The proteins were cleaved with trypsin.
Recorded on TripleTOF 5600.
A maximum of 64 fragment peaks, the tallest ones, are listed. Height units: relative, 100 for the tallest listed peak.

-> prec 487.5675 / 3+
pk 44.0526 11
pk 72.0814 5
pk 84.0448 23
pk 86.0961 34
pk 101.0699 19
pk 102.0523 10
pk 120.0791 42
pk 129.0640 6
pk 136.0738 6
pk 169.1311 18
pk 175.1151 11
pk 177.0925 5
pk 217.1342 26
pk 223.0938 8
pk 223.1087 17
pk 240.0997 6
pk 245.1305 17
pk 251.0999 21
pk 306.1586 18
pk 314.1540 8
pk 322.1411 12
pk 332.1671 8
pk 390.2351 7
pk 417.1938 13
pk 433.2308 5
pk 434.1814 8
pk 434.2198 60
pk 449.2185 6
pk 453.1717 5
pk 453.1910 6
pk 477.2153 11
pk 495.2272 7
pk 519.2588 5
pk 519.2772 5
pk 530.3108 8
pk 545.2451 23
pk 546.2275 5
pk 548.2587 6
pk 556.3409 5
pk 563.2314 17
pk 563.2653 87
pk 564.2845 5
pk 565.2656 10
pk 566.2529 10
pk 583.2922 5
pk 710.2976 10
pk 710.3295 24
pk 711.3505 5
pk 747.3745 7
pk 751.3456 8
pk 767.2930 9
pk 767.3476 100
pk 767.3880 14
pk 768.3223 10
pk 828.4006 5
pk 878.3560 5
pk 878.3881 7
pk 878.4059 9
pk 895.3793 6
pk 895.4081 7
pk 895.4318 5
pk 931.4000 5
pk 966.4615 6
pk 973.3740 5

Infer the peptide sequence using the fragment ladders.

In neutral form, the 3+ precursor at m/z 487.5675 has a mass of 1459.681 Da.

y ions in order from the C-terminus, measured from water plus a proton (19.018):
y1 175.1151: +156.0973 = R
y2 306.1586: +131.0435 = M
y3 434.2198: +128.0612 = Q
y4 563.2653: +129.0455 = E
y5 710.3295: +147.0642 = F
y6 767.3476: +57.0181 = G
y7 895.4081: +128.0605 = Q
y8 966.4615: +71.0534 = A
Between the last y ion and the whole peptide (MH+): 494.23 = residues not identified by this step

b ladder as read from the N-terminus, with a proton (1.007) as the base:
b2 245.1305: +244.1232 = tentatively F + P, or L/I + M, order unknown
b3 332.1671: +87.0366 = S
b4 495.2272: +163.0601 = Y
b5 566.2529: +71.0257 = A
b7 751.3456: +185.0927 = tentatively A + N, or G + Q, order unknown

What the steps support is <244.1232>SYAQGFEQMR; they leave the rest open.

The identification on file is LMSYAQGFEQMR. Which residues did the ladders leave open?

The gap of 244.1232 is LM, calculated 244.125.
The whole peptide comes to 1459.659 Da, against 1459.681 measured.

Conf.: very strong
Peaks accounted for: 175.1151 (y1), 306.1586 (y2), 434.2198 (y3), 563.2653 (y4), 710.3295 (y5), 767.3476 (y6), 895.4081 (y7), 966.4615 (y8), 565.2656 (y9++), 245.1305 (b2), 332.1671 (b3), 495.2272 (b4), 566.2529 (b5), 751.3456 (b7), 417.1938 (y3-NH3), 545.2451 (y4-H2O), 546.2275 (y4-NH3), 878.3881 (y7-NH3), 314.1540 (b3-H2O), 477.2153 (b4-H2O), 548.2587 (b5-H2O), 217.1342 (a2), 223.1087 (int SY-CO), 251.0999 (int SY), 322.1411 (int SYA), 84.0448 (immonium E-H2O), 86.0961 (immonium L/I), 101.0699 (immonium Q), 102.0523 (immonium E), 120.0791 (immonium F), 136.0738 (immonium Y)